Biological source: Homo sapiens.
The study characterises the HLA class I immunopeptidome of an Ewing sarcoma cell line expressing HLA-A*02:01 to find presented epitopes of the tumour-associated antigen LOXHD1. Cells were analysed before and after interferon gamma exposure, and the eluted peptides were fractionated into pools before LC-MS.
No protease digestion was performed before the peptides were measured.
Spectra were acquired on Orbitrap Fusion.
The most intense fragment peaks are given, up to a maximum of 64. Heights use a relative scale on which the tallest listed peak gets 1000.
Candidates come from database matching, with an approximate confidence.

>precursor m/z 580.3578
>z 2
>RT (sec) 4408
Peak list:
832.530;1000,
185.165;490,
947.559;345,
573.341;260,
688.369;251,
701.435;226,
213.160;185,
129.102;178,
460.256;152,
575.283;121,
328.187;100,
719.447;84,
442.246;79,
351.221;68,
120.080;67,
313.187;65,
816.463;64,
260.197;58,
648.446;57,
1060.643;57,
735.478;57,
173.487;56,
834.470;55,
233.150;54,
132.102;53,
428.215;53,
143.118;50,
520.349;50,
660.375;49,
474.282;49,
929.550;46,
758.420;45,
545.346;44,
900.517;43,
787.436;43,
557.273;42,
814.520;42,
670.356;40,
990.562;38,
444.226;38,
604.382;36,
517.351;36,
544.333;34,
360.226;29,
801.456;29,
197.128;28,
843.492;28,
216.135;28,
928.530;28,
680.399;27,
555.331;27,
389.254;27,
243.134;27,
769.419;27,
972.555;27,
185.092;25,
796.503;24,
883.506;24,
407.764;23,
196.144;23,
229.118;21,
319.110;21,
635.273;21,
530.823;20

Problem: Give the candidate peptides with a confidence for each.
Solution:
1. VLDPSKFLKI (0.99)

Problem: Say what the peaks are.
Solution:
832.530	y7
185.165	a2
947.559	y8
573.341	internal PSKFL
701.435	internal PSKFLK
213.160	b2
460.256	internal PSKF
328.187	b3
442.246	b8-NH3^2+
120.080	immonium F
313.187	internal PSK
260.197	y2
648.446	y5
1060.643	y9
735.478	y6
132.102	y1
428.215	internal DPSK
520.349	y4
474.282	y8^2+
929.550	y8-H2O
900.517	b8
787.436	b7
814.520	y7-H2O
517.351	internal KFLK
216.135	internal SK
389.254	internal KFL
769.419	b7-H2O
185.092	internal PS
407.764	y7-H2O^2+
229.118	internal LD
530.823	y9^2+